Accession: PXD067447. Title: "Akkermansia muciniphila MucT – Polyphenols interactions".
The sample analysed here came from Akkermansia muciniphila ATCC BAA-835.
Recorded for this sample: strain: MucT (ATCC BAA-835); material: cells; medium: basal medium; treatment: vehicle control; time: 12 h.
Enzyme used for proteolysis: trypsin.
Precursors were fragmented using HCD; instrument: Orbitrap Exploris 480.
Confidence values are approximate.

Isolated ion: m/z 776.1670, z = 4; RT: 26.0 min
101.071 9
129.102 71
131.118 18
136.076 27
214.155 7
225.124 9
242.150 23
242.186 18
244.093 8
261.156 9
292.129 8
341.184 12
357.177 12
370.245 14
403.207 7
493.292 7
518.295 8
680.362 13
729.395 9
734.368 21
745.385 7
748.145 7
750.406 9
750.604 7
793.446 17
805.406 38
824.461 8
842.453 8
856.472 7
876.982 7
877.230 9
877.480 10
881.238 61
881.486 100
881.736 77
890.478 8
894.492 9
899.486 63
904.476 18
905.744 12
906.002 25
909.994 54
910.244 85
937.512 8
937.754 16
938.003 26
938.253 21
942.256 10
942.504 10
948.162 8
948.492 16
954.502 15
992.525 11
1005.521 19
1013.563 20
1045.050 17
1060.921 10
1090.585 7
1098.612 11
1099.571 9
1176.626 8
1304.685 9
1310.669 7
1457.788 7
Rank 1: LKQLTDSNIYQPDKPLEITVATDKENK
Probability correct: 99%
Formula: C136H225N35O47 | Theoretical neutral mass: 3100.6292 Da | Intensity explained: 39% | Bond coverage: 14 of 26 | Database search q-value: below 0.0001 | Source protein: Chaperone protein HtpG (htpG, B2UP42) | Organism: Akkermansia muciniphila
Fragment assignments:
* 101.071 = imm(Q)
* 129.102 = y1-H2O+
* 136.076 = imm(Y)
* 242.186 = b2+
* 261.156 = y2+
* 341.184 = int. PDK
* 370.245 = b3+
* 403.207 = y7++
* 518.295 = y4+
* 680.362 = int. PDKPLE
* 729.395 = y13++
* 734.368 = y6+
* 793.446 = y14++
* 805.406 = y7+
* 842.453 = y15-NH3++
* 890.478 = y16-H2O++
* 899.486 = y16++
* 904.476 = y8+
* 954.502 = y17-H2O++
* 992.525 = b17++
* 1005.521 = y9+
* 1013.563 = b9+
* 1045.050 = y18++
* 1090.585 = b19-H2O++
* 1176.626 = b10+
* 1304.685 = b11+
* 1457.788 = y13+